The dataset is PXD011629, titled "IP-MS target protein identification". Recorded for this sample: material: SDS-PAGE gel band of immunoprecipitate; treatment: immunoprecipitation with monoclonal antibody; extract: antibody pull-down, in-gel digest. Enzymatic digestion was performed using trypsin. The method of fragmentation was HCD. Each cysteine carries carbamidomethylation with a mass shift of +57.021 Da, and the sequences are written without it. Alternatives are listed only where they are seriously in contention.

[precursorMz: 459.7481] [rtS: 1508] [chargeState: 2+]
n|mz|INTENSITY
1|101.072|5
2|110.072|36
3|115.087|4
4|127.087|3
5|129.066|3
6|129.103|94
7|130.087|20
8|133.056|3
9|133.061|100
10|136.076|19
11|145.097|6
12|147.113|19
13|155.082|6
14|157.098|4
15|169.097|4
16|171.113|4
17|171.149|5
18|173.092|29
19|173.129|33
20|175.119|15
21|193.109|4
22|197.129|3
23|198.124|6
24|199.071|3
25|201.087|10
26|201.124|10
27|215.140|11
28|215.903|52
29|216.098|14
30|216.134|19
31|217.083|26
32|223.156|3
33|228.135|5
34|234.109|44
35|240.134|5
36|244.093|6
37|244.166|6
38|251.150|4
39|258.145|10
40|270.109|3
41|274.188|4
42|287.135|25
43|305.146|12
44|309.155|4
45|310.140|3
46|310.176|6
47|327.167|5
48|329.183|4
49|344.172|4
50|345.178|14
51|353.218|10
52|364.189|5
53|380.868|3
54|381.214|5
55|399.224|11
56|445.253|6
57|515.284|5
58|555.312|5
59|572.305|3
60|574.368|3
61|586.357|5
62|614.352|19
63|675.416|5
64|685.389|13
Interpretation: SKELGVATN
Estimated confidence: 99%
Also possible: none in contention
Chemical formula: C38H67N11O15
Matched intensity: 40%
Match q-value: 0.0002
Labelled peaks:
133.061	y1
198.124	b2-H2O
216.098	y2-H2O
216.134	b2
217.083	y2-NH3
228.135	internal-GVA
234.109	y2
258.145	b5++
287.135	y3-H2O
305.146	y3
327.167	b3-H2O
329.183	internal-GVAT
345.178	b3
399.224	internal-ELGV
515.284	b5
586.357	a6
614.352	b6
685.389	b7